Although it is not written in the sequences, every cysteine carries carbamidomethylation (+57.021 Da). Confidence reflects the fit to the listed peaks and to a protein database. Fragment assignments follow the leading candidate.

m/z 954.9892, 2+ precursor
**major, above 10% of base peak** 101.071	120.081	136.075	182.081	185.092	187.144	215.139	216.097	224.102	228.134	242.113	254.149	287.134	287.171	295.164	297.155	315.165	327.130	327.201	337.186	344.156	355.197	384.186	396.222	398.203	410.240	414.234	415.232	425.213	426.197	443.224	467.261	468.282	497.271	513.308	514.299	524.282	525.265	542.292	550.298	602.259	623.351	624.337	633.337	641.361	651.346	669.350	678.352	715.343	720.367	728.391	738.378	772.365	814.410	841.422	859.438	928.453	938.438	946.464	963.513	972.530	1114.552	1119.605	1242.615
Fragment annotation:
m/z 297.155: int(PAQ)
m/z 641.361: b7
m/z 542.292: b6
m/z 426.197: b5-17
m/z 443.224: b5
m/z 525.265: b6-17
m/z 946.464: b10
m/z 187.144: int(TI-28)
m/z 136.075: imm(Y)
m/z 1242.615: b13
m/z 215.139: int(TI)
m/z 295.164: y2
m/z 315.165: int(SAGV)
m/z 623.351: b7-18
m/z 859.438: b9
m/z 624.337: b7-17
m/z 524.282: b6-18
m/z 928.453: b10-18
m/z 425.213: b5-18
m/z 216.097: b2
m/z 415.232: a5
m/z 384.186: int(SPAQ)
m/z 327.130: b4-17
m/z 841.422: b9-18
m/z 410.240: int(PAQL)
m/z 963.513: y9
m/z 327.201: int(AGVV)
m/z 514.299: a6
m/z 728.391: b8
m/z 344.156: b4
m/z 287.134: b3
m/z 1114.552: b12
m/z 467.261: int(PAQLG)
m/z 185.092: int(SP)
m/z 101.071: a1
m/z 182.081: y1
m/z 228.134: int(AGV)
Proposed peptide: QSAGVVVSMSPAQLGTTIY (confident, 99%)
Elemental formula: C83H137N21O28S | Calculated mass: 1907.9663 Da | Share of listed intensity explained: 66% | From protein: Succinate--CoA ligase [ADP/GDP-forming] subunit alpha, mitochondrial (SUCLG1, P53597) | Organism: Homo sapiens | Residues the ladder does not order: Q1-S2, P11-A12, L14-T17

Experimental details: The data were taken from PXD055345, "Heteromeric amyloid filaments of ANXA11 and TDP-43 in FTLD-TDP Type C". Origin (species): Homo sapiens. Conditions of this sample: material: prefrontal cortex, sarkosyl-insoluble filament extract; clinical group: FTLD-TDP type C; extract: sarkosyl-insoluble, chymotrypsin digest; fraction: 1. Digested with chymotrypsin. Run on Q Exactive Plus, fragmented with HCD.